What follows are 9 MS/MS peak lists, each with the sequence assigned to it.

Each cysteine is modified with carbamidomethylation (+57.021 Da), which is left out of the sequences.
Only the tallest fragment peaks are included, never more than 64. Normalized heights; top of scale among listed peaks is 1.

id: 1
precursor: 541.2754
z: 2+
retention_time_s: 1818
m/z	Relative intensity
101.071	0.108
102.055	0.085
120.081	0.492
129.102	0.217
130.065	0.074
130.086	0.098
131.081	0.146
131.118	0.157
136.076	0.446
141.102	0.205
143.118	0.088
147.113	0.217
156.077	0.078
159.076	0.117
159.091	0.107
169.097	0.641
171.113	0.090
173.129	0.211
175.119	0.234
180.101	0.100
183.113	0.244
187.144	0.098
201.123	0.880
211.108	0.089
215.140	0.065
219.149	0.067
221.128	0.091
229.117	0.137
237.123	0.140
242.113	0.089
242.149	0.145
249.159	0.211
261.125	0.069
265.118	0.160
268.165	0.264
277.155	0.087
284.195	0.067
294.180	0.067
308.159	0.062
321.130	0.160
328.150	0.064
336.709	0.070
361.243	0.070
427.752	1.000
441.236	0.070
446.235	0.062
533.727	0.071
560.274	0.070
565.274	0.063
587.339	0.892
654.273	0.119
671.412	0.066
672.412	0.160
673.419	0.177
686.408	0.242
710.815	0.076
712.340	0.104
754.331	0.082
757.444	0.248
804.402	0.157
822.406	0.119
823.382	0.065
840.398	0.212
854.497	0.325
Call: LQQFFNER
Confidence: 0.90
Other possibilities: n/a
Elemental formula: C49H72N14O14 | Theoretical neutral mass: 1080.5352 Da | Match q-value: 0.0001
Ion assignments:
imm Q 101.071
imm E 102.055
imm F 120.081
y1 175.119
b2 242.149
y4 565.274
y5 712.340
y6 840.398

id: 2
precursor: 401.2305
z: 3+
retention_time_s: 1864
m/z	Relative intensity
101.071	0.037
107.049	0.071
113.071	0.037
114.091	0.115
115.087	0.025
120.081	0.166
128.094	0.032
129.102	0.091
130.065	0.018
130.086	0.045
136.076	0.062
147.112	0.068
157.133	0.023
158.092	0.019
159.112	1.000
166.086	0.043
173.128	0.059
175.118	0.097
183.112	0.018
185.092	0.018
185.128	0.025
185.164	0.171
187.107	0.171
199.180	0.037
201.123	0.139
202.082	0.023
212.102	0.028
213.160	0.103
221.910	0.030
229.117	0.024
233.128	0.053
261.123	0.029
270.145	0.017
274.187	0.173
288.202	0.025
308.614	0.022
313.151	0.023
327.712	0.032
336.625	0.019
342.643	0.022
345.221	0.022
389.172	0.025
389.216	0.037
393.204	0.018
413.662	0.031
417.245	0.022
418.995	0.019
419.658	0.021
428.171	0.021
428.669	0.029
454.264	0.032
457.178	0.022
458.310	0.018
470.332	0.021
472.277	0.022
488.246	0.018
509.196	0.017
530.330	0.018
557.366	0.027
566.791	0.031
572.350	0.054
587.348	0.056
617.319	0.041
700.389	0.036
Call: KLETLDLDVR
Confidence: 0.90
Other possibilities: n/a
Elemental formula: C52H92N14O18 | Theoretical neutral mass: 1200.6714 Da | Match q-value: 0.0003
Ion assignments:
y1-NH3 158.092
y1 175.118
y2 274.187
y3 389.216
b4-H2O 454.264
b4 472.277
y5 617.319
b6 700.389

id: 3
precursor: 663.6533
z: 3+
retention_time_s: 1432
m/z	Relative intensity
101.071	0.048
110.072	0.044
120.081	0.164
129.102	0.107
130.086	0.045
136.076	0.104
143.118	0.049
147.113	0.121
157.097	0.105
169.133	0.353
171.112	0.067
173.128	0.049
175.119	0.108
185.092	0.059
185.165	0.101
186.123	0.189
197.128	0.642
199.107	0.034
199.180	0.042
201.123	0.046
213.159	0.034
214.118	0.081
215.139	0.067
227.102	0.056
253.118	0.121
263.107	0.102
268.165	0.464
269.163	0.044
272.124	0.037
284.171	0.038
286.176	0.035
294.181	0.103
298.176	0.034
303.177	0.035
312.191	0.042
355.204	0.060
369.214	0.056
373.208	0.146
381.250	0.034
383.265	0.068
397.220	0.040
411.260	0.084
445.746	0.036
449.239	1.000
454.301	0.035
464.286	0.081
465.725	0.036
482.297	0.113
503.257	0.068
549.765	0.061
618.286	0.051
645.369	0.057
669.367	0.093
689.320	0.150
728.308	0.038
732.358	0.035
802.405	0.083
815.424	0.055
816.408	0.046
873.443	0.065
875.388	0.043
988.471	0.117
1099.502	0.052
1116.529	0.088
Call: SPTGPSNSFLANM(+15.99)GGTVAHK
Confidence: 0.99
Other possibilities: n/a
Elemental formula: C84H133N25O29S | Theoretical neutral mass: 1987.9422 Da | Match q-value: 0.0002
Ion assignments:
imm H 110.072
imm F 120.081
y1-H2O 129.102
y1-NH3 130.086
y1 147.113
a2 157.097
b2 185.092
y5-H2O++ 269.163
y2 284.171
y3 355.204
y9++ 465.725
y7 669.367
y8 816.408
b9 875.388
b10 988.471

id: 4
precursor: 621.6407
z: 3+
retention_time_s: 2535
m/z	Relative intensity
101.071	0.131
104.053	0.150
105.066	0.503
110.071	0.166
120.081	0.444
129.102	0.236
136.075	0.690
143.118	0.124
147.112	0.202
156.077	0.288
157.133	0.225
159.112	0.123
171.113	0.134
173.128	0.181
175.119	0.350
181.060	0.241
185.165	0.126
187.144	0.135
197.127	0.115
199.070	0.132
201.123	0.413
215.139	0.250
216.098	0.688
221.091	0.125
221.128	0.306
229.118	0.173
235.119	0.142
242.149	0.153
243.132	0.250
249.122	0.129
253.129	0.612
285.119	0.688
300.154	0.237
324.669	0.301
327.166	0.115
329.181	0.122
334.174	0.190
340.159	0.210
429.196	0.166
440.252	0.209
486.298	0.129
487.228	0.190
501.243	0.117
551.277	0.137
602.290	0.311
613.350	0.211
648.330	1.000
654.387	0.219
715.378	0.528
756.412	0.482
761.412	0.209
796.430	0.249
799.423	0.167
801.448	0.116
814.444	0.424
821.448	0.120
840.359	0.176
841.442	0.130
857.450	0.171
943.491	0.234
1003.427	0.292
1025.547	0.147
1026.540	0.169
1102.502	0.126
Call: CHGLSIDGYVLPSSTTR
Confidence: 0.90
Other possibilities: n/a
Elemental formula: C79H127N23O27S | Theoretical neutral mass: 1861.8992 Da | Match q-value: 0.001
Ion assignments:
imm H 110.071
imm Y 136.075
y1 175.119
y6++ 324.669
y5 551.277
y6 648.330
y7 761.412
b8 840.359
b9 1003.427
b10 1102.502

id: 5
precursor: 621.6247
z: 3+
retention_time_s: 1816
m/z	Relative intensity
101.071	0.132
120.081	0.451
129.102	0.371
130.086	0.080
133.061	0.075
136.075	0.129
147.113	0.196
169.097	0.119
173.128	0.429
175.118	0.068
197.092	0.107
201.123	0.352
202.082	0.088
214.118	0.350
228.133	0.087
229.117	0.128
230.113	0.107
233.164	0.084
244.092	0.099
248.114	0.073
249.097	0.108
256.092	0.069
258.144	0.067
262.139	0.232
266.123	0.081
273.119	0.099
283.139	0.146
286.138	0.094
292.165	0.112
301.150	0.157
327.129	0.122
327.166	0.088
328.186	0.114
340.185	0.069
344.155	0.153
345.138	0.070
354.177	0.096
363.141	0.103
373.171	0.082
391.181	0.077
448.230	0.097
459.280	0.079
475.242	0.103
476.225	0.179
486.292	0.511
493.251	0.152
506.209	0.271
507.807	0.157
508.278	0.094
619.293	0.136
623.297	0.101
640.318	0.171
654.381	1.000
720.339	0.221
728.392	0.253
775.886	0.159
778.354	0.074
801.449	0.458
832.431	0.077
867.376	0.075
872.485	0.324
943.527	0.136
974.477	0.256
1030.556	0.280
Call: QHNIFLDQM(+15.99)TIDEDK
Confidence: 0.99
Other possibilities: n/a
Elemental formula: C79H123N21O29S | Theoretical neutral mass: 1861.8516 Da | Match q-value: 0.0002
Ion assignments:
a1 101.071
imm F 120.081
y1-H2O 129.102
y1-NH3 130.086
y1 147.113
b2-H2O 248.114
b2-NH3 249.097
y2 262.139
b2 266.123
b3-NH3 363.141
y3-H2O 373.171
y3 391.181
b4-H2O 475.242
b4-NH3 476.225
b4 493.251
y4 506.209
y5 619.293
b5-NH3 623.297
b5 640.318
y6 720.339
y7 867.376

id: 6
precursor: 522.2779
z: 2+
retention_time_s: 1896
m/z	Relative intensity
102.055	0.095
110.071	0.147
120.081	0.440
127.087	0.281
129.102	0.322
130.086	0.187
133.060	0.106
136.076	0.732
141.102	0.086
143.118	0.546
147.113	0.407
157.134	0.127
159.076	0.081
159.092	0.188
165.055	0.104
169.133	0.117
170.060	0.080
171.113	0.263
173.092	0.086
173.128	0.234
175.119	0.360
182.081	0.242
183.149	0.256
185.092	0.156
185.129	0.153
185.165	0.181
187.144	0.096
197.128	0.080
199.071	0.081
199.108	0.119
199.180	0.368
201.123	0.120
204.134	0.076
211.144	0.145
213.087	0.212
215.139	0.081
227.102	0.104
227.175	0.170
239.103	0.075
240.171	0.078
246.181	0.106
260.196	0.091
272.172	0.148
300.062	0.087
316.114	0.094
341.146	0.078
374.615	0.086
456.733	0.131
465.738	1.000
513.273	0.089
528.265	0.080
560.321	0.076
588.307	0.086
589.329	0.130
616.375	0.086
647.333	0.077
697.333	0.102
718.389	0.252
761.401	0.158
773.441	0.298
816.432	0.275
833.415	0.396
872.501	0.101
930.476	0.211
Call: LPDGTWNLK
Confidence: 0.99
Other possibilities: n/a
Elemental formula: C48H74N12O14 | Theoretical neutral mass: 1042.5447 Da | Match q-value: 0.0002
Ion assignments:
y1-H2O 129.102
y1-NH3 130.086
y1 147.113
imm W 159.092
a2 183.149
b2 211.144
y2 260.196
y8-H2O++ 456.733
y8++ 465.738
precursor-H2O++ 513.273
y4 560.321
y6 718.389
y7 833.415
y8 930.476

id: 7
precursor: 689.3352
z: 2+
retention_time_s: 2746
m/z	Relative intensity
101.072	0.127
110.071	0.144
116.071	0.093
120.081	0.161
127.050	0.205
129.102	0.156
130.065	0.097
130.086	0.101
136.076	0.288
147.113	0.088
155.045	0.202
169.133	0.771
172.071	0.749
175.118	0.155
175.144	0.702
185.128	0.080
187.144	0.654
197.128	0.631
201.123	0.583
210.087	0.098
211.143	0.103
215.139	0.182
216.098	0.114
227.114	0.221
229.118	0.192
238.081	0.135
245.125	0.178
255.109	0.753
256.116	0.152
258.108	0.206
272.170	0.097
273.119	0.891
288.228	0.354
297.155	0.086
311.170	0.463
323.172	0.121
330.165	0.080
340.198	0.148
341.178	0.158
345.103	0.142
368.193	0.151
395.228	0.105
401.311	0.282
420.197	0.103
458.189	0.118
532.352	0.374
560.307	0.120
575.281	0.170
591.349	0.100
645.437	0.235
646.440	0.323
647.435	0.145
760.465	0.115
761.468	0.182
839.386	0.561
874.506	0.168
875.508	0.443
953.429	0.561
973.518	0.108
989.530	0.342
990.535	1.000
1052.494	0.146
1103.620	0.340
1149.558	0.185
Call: DIPVNPMCIYR
Confidence: 0.99
Other possibilities: n/a
Elemental formula: C60H96N16O17S2 | Theoretical neutral mass: 1376.6581 Da | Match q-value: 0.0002
Ion assignments:
imm Y 136.076
y1 175.118
a2 201.123
b2 229.118
y6++ 420.197
y9++ 575.281
y6 839.386
y7 953.429
y8 1052.494
y9 1149.558

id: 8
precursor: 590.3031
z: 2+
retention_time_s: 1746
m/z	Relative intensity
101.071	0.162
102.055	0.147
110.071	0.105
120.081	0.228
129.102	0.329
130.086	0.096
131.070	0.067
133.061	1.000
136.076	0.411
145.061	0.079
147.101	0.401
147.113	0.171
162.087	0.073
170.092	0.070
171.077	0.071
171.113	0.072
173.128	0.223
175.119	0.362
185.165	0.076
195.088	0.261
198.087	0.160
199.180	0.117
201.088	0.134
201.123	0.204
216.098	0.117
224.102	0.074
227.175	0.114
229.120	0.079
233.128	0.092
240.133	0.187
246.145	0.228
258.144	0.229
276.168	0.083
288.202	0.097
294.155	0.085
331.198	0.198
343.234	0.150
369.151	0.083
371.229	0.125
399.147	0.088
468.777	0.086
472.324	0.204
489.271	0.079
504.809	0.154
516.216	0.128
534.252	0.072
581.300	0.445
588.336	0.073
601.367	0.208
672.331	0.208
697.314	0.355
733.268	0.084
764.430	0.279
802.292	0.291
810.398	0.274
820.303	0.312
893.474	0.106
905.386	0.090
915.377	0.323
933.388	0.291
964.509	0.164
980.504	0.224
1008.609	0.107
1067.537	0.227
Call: QSAEYEALIR
Confidence: 0.99
Other possibilities: n/a
Elemental formula: C51H82N14O18 | Theoretical neutral mass: 1178.5932 Da | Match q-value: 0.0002
Ion assignments:
a1 101.071
imm E 102.055
imm Y 136.076
y1 175.119
b2-H2O 198.087
b2 216.098
y2 288.202
b4-NH3 399.147
y4 472.324
precursor-H2O++ 581.300
y5 601.367
y6 764.430
y7 893.474
y8 964.509

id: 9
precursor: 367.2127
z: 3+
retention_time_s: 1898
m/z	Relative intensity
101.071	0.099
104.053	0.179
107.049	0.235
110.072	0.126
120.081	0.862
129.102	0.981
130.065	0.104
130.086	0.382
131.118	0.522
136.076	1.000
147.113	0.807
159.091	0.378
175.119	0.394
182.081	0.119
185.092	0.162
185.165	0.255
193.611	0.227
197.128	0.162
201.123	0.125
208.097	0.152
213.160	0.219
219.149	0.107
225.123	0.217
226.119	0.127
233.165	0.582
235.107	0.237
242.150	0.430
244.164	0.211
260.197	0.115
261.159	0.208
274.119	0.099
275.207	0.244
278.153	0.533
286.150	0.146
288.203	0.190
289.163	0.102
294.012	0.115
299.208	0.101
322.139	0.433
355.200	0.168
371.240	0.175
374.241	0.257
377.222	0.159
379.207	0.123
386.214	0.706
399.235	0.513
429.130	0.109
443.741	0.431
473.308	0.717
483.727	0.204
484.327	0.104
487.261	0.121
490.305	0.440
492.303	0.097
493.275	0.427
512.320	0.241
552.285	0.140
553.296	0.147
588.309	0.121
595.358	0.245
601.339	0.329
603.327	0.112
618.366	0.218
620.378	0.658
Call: REILTTPNR
Confidence: 0.99
Other possibilities: n/a
Elemental formula: C46H82N16O15 | Theoretical neutral mass: 1098.6146 Da | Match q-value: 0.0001
Ion assignments:
y1 175.119
y3++ 193.611
b2 286.150
y2 289.163
a3 371.240
y3 386.214
b3 399.235
a4 484.327
y4 487.261
b4 512.320
y5 588.309
b5-H2O 595.358

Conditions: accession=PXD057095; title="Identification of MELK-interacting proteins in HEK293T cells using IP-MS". The biological source of the sample is Homo sapiens. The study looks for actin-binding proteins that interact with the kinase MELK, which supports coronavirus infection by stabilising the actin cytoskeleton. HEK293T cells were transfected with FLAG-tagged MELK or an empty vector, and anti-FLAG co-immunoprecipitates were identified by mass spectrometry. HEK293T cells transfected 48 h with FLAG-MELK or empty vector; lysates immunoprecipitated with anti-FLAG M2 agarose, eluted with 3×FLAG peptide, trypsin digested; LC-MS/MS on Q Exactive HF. Experimental condition: strain: HEK293T; material: cell lysate; extract: anti-FLAG immunoprecipitate, 3×FLAG peptide eluate; time: 48 h after transfection. enzyme=trypsin. The spectra come from Q Exactive HF, and fragmentation was by HCD.